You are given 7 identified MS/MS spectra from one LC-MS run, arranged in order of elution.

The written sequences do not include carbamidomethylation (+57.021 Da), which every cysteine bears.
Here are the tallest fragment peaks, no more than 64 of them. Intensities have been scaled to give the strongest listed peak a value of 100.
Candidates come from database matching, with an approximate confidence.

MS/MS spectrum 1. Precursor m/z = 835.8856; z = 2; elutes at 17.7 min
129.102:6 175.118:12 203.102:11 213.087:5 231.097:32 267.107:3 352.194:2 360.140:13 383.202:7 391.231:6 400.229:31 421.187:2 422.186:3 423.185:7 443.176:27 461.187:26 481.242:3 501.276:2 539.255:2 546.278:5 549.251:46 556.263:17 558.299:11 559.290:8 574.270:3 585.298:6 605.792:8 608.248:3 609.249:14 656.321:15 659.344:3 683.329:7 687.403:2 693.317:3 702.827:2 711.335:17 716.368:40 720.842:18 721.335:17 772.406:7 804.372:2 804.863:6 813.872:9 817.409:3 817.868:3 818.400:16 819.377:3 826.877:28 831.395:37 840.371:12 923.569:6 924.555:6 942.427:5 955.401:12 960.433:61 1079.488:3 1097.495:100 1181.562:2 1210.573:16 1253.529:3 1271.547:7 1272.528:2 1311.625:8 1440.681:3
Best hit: TEETIHEDGTGTPQR, near certain
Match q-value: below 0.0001
Neutral mass: 1669.757 Da
Order not shown by the fragments: T1-E2, P13-Q14
Interpreted peaks:
129.102 6 ?
175.118 12 y1
203.102 11 a2
213.087 5 b2-H2O
231.097 32 b2
267.107 3 int HE
352.194 2 int TIH
360.140 13 b3
383.202 7 y3-NH3
391.231 6 ?
400.229 31 y3
421.187 2 ?
422.186 3 ?
423.185 7 ?
443.176 27 b4-H2O
461.187 26 b4
481.242 3 int ETIH
501.276 2 y4
539.255 2 ?
546.278 5 a5
549.251 46 y10^2
556.263 17 b5-H2O
558.299 11 y5
559.290 8 ?
574.270 3 b5
585.298 6 ?
605.792 8 y11^2
608.248 3 ?
609.249 14 ?
656.321 15 y12^2
659.344 3 y6
683.329 7 ?
687.403 2 ?
693.317 3 b6-H2O
702.827 2 ?
711.335 17 b6
716.368 40 y7
720.842 18 y13^2
721.335 17 ?
772.406 7 ?
804.372 2 ?
804.863 6 ?
813.872 9 ?
817.409 3 ?
817.868 3 ?
818.400 16 ?
819.377 3 ?
826.877 28 parent-H2O^2
831.395 37 y8
840.371 12 b7
923.569 6 ?
924.555 6 ?
942.427 5 y9-H2O
955.401 12 b8
960.433 61 y9
1079.488 3 y10-H2O
1097.495 100 y10
1181.562 2 ?
1210.573 16 y11
1253.529 3 b12-H2O
1271.547 7 b12
1272.528 2 ?
1311.625 8 y12
1440.681 3 y13

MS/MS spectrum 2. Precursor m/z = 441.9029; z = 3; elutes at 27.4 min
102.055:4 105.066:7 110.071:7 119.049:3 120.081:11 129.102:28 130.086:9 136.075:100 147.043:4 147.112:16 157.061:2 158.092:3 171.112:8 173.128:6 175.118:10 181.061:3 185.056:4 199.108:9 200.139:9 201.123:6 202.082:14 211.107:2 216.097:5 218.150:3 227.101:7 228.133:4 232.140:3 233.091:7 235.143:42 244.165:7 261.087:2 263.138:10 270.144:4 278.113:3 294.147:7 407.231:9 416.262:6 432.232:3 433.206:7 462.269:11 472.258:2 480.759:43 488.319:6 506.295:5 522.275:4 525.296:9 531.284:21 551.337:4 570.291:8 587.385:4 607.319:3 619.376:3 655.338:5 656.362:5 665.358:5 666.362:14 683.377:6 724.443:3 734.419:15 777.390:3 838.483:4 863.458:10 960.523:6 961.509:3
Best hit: YVTPEGSKPFAK, near certain
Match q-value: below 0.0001
Neutral mass: 1322.687 Da
Order not shown by the fragments: Y1-V2, G6-K8, P9-F10
Interpreted peaks:
102.055 4 immonium E
105.066 7 ?
110.071 7 ?
119.049 3 ?
120.081 11 immonium F
129.102 28 y1-H2O
130.086 9 y1-NH3
136.075 100 immonium Y
147.043 4 ?
147.112 16 y1
157.061 2 ?
158.092 3 ?
171.112 8 int TP-CO
173.128 6 ?
175.118 10 ?
181.061 3 ?
185.056 4 ?
199.108 9 int TP
200.139 9 y2-H2O
201.123 6 y2-NH3
202.082 14 ?
211.107 2 ?
216.097 5 ?
218.150 3 y2
227.101 7 int PE
228.133 4 ?
232.140 3 ?
233.091 7 ?
235.143 42 a2
244.165 7 ?
261.087 2 ?
263.138 10 b2
270.144 4 ?
278.113 3 ?
294.147 7 ?
407.231 9 ?
416.262 6 ?
432.232 3 y8^2
433.206 7 ?
462.269 11 y4
472.258 2 ?
480.759 43 y9^2
488.319 6 ?
506.295 5 ?
522.275 4 y10-H2O^2
525.296 9 ?
531.284 21 y10^2
551.337 4 ?
570.291 8 ?
587.385 4 ?
607.319 3 ?
619.376 3 ?
655.338 5 ?
656.362 5 ?
665.358 5 ?
666.362 14 ?
683.377 6 ?
724.443 3 ?
734.419 15 y7
777.390 3 ?
838.483 4 ?
863.458 10 y8
960.523 6 y9
961.509 3 ?
Probable co-eluting peptide: YNPNNHVLTVR/3 at m/z 442.90, with y1 = 175.118 | b2 = 278.113 | y4 = 488.319 | y5 = 587.385 | y6 = 724.443 | y7 = 838.483

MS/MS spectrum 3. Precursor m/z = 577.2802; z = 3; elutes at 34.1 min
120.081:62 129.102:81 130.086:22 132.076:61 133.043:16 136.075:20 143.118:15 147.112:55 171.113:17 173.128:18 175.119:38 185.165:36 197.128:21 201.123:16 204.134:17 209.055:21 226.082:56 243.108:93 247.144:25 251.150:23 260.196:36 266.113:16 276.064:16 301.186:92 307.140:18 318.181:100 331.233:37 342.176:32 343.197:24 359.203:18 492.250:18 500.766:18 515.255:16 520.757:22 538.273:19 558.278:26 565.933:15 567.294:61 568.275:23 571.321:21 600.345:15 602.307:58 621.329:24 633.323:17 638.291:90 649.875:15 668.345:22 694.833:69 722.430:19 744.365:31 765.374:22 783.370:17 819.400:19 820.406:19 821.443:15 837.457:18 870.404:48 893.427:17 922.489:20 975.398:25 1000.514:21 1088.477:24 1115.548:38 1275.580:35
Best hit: NQVICDYDRPPAPGK, near certain
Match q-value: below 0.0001
Neutral mass: 1728.819 Da
Order not shown by the fragments: N1-Q2, R9-A12
Interpreted peaks:
120.081 62 ?
129.102 81 y1-H2O
130.086 22 y1-NH3
132.076 61 ?
133.043 16 immonium C(cam)
136.075 20 immonium Y
143.118 15 ?
147.112 55 y1
171.113 17 ?
173.128 18 ?
175.119 38 ?
185.165 36 ?
197.128 21 ?
201.123 16 ?
204.134 17 y2
209.055 21 ?
226.082 56 b2-NH3
243.108 93 b2
247.144 25 ?
251.150 23 ?
260.196 36 ?
266.113 16 ?
276.064 16 ?
301.186 92 y3
307.140 18 ?
318.181 100 ?
331.233 37 ?
342.176 32 b3
343.197 24 ?
359.203 18 ?
492.250 18 y9-NH3^2
500.766 18 y9^2
515.255 16 ?
520.757 22 ?
538.273 19 ?
558.278 26 y10^2
565.933 15 ?
567.294 61 ?
568.275 23 ?
571.321 21 ?
600.345 15 ?
602.307 58 ?
621.329 24 ?
633.323 17 ?
638.291 90 y11^2
649.875 15 ?
668.345 22 ?
694.833 69 y12^2
722.430 19 y7
744.365 31 y13^2
765.374 22 ?
783.370 17 ?
819.400 19 ?
820.406 19 ?
821.443 15 ?
837.457 18 y8
870.404 48 ?
893.427 17 ?
922.489 20 ?
975.398 25 ?
1000.514 21 y9
1088.477 24 ?
1115.548 38 y10
1275.580 35 y11

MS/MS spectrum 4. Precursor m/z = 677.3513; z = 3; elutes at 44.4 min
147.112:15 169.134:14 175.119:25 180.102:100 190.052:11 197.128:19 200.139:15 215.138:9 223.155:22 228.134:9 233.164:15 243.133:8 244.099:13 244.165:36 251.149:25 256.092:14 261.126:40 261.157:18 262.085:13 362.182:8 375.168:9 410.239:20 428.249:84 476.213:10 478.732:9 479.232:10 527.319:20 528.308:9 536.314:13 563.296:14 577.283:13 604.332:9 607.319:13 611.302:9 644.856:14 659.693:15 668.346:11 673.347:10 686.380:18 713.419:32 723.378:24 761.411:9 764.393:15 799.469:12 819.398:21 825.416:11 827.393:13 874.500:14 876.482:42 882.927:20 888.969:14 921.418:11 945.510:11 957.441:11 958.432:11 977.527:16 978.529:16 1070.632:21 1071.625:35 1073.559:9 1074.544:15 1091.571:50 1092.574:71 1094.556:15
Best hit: RKENPEAAEQIDQFINK, very likely
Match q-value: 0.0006
Neutral mass: 2029.032 Da
Order not shown by the fragments: R1-A7, A8-Q10, D12-I15
Interpreted peaks:
147.112 15 y1
169.134 14 ?
175.119 25 ?
180.102 100 ?
190.052 11 ?
197.128 19 ?
200.139 15 ?
215.138 9 ?
223.155 22 ?
228.134 9 ?
233.164 15 ?
243.133 8 ?
244.099 13 ?
244.165 36 ?
251.149 25 ?
256.092 14 ?
261.126 40 ?
261.157 18 y2
262.085 13 ?
362.182 8 ?
375.168 9 ?
410.239 20 ?
428.249 84 ?
476.213 10 ?
478.732 9 ?
479.232 10 ?
527.319 20 ?
528.308 9 ?
536.314 13 ?
563.296 14 ?
577.283 13 b10^2
604.332 9 ?
607.319 13 ?
611.302 9 ?
644.856 14 ?
659.693 15 ?
668.346 11 ?
673.347 10 ?
686.380 18 ?
713.419 32 ?
723.378 24 ?
761.411 9 ?
764.393 15 y6
799.469 12 ?
819.398 21 ?
825.416 11 b7
827.393 13 ?
874.500 14 ?
876.482 42 ?
882.927 20 ?
888.969 14 ?
921.418 11 ?
945.510 11 ?
957.441 11 ?
958.432 11 ?
977.527 16 ?
978.529 16 ?
1070.632 21 ?
1071.625 35 ?
1073.559 9 ?
1074.544 15 ?
1091.571 50 ?
1092.574 71 ?
1094.556 15 ?
Probable co-eluting peptide: IM[+15.9949]NTYSVVPSPK/2 at m/z 676.35, with y2 = 244.165 | b2 = 261.126 | b3 = 375.168 | y4 = 428.249 | b4 = 476.213 | y5 = 527.319 | y7 = 713.419 | y8 = 876.482 | y9 = 977.527 | y10 = 1091.571

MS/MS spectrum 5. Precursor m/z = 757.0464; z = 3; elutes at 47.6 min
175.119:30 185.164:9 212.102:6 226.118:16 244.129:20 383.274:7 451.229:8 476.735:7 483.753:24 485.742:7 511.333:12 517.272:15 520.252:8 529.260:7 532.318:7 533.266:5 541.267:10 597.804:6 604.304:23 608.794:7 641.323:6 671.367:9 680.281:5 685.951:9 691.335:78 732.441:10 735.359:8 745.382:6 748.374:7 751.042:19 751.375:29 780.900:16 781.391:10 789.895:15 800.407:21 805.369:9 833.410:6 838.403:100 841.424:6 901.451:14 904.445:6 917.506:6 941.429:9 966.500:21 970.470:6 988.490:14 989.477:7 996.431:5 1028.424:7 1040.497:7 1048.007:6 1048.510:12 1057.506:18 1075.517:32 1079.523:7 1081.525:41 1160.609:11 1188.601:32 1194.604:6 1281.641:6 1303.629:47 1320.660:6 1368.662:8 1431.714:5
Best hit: RLIGACETSSIDKFSSGVADR, near certain
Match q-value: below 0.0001
Neutral mass: 2268.117 Da
Order not shown by the fragments: R1-I3, G4-A5, G17-D20
Interpreted peaks:
175.119 30 y1
185.164 9 ?
212.102 6 ?
226.118 16 ?
244.129 20 int DK
383.274 7 b3
451.229 8 b8^2
476.735 7 ?
483.753 24 y9^2
485.742 7 b9-H2O^2
511.333 12 b5
517.272 15 y5
520.252 8 ?
529.260 7 b10-H2O^2
532.318 7 ?
533.266 5 ?
541.267 10 y10^2
597.804 6 y11^2
604.304 23 y6
608.794 7 ?
641.323 6 y12^2
671.367 9 b6
680.281 5 ?
685.951 9 ?
691.335 78 y7
732.441 10 ?
735.359 8 y14^2
745.382 6 ?
748.374 7 ?
751.042 19 parent-H2O^3
751.375 29 parent-NH3^3
780.900 16 b14-H2O^2
781.391 10 b14-NH3^2
789.895 15 b14^2
800.407 21 b7
805.369 9 ?
833.410 6 b15^2
838.403 100 y8
841.424 6 ?
901.451 14 b8
904.445 6 ?
917.506 6 ?
941.429 9 ?
966.500 21 y9
970.470 6 b9-H2O
988.490 14 b9
989.477 7 ?
996.431 5 ?
1028.424 7 ?
1040.497 7 ?
1048.007 6 b20^2
1048.510 12 y20-NH3^2
1057.506 18 b10-H2O
1075.517 32 b10
1079.523 7 ?
1081.525 41 y10
1160.609 11 a11
1188.601 32 b11
1194.604 6 y11
1281.641 6 y12
1303.629 47 b12
1320.660 6 ?
1368.662 8 y13
1431.714 5 b13

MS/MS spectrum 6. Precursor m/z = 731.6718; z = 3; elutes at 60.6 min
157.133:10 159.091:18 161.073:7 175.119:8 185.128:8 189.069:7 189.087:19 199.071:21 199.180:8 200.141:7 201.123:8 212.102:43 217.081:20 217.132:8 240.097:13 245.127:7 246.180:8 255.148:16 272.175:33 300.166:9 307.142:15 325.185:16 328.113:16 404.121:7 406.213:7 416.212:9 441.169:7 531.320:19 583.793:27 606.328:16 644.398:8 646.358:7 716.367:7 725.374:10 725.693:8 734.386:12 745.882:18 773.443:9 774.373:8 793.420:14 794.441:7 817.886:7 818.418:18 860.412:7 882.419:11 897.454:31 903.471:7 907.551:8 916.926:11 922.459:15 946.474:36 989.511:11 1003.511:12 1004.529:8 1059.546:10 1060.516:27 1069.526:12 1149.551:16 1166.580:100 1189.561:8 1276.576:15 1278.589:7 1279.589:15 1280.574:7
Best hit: DTEQDNPNIPFEFDAANKK, near certain
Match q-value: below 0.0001
Neutral mass: 2191.994 Da
Order not shown by the fragments: D1-T2, E3-Q4, D5-N6, P7-I9, F13-D14, A15-K19
Interpreted peaks:
157.133 10 ?
159.091 18 ?
161.073 7 ?
175.119 8 ?
185.128 8 ?
189.069 7 ?
189.087 19 a2
199.071 21 b2-H2O
199.180 8 ?
200.141 7 ?
201.123 8 ?
212.102 43 ?
217.081 20 b2
217.132 8 ?
240.097 13 ?
245.127 7 ?
246.180 8 ?
255.148 16 ?
272.175 33 ?
300.166 9 ?
307.142 15 ?
325.185 16 int PNI
328.113 16 b3-H2O
404.121 7 ?
406.213 7 ?
416.212 9 ?
441.169 7 int DNPN
531.320 19 y5
583.793 27 y10^2
606.328 16 ?
644.398 8 ?
646.358 7 ?
716.367 7 ?
725.374 10 ?
725.693 8 ?
734.386 12 ?
745.882 18 y13^2
773.443 9 ?
774.373 8 ?
793.420 14 y7
794.441 7 ?
817.886 7 ?
818.418 18 ?
860.412 7 y15^2
882.419 11 ?
897.454 31 ?
903.471 7 ?
907.551 8 ?
916.926 11 ?
922.459 15 y8
946.474 36 ?
989.511 11 ?
1003.511 12 ?
1004.529 8 ?
1059.546 10 ?
1060.516 27 ?
1069.526 12 y9
1149.551 16 y10-NH3
1166.580 100 y10
1189.561 8 ?
1276.576 15 ?
1278.589 7 ?
1279.589 15 ?
1280.574 7 ?

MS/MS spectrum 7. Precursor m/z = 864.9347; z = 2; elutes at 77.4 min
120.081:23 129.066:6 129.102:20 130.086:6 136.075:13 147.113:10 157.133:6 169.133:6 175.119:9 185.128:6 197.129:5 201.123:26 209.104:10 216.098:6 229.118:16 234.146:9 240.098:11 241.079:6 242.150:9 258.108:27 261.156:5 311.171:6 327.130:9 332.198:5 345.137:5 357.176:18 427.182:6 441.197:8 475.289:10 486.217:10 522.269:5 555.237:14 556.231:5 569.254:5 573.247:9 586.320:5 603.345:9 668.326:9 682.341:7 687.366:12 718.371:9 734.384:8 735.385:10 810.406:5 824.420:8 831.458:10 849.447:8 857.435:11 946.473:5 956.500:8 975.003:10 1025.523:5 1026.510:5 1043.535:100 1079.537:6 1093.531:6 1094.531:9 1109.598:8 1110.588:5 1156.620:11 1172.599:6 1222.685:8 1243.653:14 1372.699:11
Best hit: DLQESLPDLDQLQSK, near certain
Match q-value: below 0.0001
Neutral mass: 1727.855 Da
Order not shown by the fragments: D1-L2, L12-Q13
Interpreted peaks:
120.081 23 ?
129.066 6 ?
129.102 20 y1-H2O
130.086 6 y1-NH3
136.075 13 ?
147.113 10 y1
157.133 6 ?
169.133 6 ?
175.119 9 ?
185.128 6 ?
197.129 5 ?
201.123 26 a2
209.104 10 ?
216.098 6 int QS
229.118 16 b2
234.146 9 y2
240.098 11 int QE-H2O
241.079 6 ?
242.150 9 int LQ
258.108 27 int QE
261.156 5 ?
311.171 6 ?
327.130 9 int QES-H2O
332.198 5 ?
345.137 5 int QES
357.176 18 b3
427.182 6 ?
441.197 8 int PDLD
475.289 10 y4
486.217 10 b4
522.269 5 y9^2
555.237 14 b5-H2O
556.231 5 b5-NH3
569.254 5 int PDLDQ
573.247 9 b5
586.320 5 y5-NH3
603.345 9 y5
668.326 9 b6-H2O
682.341 7 int PDLDQL
687.366 12 ?
718.371 9 y6
734.384 8 ?
735.385 10 ?
810.406 5 ?
824.420 8 ?
831.458 10 y7
849.447 8 ?
857.435 11 ?
946.473 5 y8
956.500 8 ?
975.003 10 ?
1025.523 5 y9-H2O
1026.510 5 y9-NH3
1043.535 100 y9
1079.537 6 ?
1093.531 6 ?
1094.531 9 ?
1109.598 8 ?
1110.588 5 ?
1156.620 11 y10
1172.599 6 ?
1222.685 8 ?
1243.653 14 y11
1372.699 11 y12
Probable co-eluting peptide: AIFASGSPFDPVNYGGK/2 at m/z 863.93, with b2 = 185.128 | y3 = 261.156 | b3 = 332.198 | y7 = 734.384 | y10 = 1093.531

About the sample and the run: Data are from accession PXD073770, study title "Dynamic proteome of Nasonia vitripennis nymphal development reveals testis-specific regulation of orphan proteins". Sample organism: Nasonia vitripennis. The digestion used trypsin. The instrument in this experiment was Q Exactive HF.